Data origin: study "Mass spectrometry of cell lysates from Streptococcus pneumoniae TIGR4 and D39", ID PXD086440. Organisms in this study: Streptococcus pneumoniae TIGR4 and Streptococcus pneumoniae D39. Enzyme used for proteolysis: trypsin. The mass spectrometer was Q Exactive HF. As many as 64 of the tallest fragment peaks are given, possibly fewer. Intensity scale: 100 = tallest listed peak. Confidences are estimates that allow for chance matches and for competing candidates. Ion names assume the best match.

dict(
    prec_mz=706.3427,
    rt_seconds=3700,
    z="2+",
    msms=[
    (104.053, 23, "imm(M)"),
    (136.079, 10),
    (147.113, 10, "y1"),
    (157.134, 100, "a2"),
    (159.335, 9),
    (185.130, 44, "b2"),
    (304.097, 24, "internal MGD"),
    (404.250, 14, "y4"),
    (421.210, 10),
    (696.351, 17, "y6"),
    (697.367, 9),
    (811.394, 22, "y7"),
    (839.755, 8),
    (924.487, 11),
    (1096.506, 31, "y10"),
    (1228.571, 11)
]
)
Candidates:
1. AIMGDIDYEGTVK (0.99)
PTMs: none
Matched intensity: 81%
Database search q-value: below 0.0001
Source protein: ABC transporter, ATP-binding protein (SPD_2057, A0A0H2ZME2)
Protein's organism: Streptococcus pneumoniae
Neutral mass: 1410.671 Da
Order not fixed by the main ion series: A1-I2, G4-I6, Y8-E9, G10-V12